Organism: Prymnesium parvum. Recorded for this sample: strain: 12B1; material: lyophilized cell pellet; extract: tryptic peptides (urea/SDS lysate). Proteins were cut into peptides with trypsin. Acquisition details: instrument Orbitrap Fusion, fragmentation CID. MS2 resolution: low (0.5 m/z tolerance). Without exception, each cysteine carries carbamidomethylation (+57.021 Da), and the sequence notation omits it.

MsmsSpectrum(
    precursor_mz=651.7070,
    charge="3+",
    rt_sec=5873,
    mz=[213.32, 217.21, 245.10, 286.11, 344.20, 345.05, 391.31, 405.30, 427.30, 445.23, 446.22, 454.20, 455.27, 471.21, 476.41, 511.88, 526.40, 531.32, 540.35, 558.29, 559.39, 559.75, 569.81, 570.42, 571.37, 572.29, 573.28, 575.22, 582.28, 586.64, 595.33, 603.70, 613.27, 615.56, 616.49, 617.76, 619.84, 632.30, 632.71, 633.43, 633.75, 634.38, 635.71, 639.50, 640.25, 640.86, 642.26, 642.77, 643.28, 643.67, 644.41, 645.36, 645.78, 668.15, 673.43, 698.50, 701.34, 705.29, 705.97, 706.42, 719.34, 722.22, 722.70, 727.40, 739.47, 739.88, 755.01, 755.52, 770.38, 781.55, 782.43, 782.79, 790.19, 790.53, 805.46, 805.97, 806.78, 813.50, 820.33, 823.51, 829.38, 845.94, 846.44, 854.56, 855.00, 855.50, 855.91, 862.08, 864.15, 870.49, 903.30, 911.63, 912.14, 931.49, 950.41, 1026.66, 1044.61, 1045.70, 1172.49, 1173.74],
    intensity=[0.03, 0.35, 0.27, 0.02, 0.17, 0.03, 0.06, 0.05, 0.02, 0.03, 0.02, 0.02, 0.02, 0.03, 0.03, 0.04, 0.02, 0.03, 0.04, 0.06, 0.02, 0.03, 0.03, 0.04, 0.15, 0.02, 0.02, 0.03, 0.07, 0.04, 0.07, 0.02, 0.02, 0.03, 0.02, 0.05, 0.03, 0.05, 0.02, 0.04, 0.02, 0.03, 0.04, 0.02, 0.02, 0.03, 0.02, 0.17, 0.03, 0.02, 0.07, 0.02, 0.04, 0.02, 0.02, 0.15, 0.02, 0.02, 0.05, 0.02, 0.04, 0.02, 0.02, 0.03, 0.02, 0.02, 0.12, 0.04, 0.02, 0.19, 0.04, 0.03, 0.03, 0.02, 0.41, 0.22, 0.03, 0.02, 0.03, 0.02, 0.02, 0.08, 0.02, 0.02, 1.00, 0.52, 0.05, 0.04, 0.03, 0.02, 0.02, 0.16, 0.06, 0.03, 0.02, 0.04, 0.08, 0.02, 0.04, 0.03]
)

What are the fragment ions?
  571.37 y5+
  781.55 y7+ +PL
  511.88 y9++ +LK
  640.86 y11++ +EE
  698.50 y12++ +D
  755.01 y13++ +L
  805.46 y14++ +T
  855.00 y15++ +V
  911.63 y16++ +L
  245.10 b2+ +ML
  344.20 b3+ +V
  445.23 b4+ +T
  558.29 b5+ +L
  673.43 b6+ +D
  931.49 b8+ +EE
  1044.61 b9+ +L
  540.35 b5-H2O+
  217.21 a2+
  559.39 b5+ M+1
  572.29 y5+ M+1
  782.43 y7+ M+1
  1045.70 b9+ M+1

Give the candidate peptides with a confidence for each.
MLVTLDEELKPLPVTVR
Certainty: very strong

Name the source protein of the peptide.
26S proteasome non-ATPase regulatory subunit 2 homolog (AB1Y20_005134, A0AB34J3F8), residues 831 to 847.